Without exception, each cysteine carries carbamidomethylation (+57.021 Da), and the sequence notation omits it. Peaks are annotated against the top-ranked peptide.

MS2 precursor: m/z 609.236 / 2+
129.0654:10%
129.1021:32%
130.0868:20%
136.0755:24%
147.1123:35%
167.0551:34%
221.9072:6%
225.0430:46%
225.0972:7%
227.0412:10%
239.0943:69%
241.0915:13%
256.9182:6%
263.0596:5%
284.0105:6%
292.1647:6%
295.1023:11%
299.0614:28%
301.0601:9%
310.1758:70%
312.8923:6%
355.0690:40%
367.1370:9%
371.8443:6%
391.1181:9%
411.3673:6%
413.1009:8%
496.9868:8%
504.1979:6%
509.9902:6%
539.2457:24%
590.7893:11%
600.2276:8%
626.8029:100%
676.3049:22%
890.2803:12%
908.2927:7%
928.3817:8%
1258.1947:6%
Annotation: y1 +K 147.1123; y2 +Y 310.1758; y5 +GGD 539.2457; y6 +H 676.3049; y8 +DH 928.3817; b8 908.2927; y1-H2O 129.1021; y1-NH3 130.0868; y2-H2O 292.1647; b8-H2O 890.2803; prec-H2O++ 600.2276; int. HGGD 367.1370; immonium Y 136.0755
ID: ECDHHGGDYK (prob. 99%)
PTMs: only the fixed ones | Elemental formula: C49H68N16O19S | Intensity explained: 37% | Cleavages seen: 5 of 9 | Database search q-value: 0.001 | From protein: Beta-crystallin A3 (CRYBA1, P05813) | Location: 184-193 | Observed mass: 1216.457 Da | Cleavage: one end was not made by the enzyme

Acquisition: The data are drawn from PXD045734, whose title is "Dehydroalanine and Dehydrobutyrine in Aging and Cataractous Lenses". Sampled organism(s): Homo sapiens. The sample: material: lens fiber cells; extract: urea-insoluble fraction; lens region: inner nucleus. The protease here was trypsin. Recorded with HCD fragmentation (instrument: Q Exactive).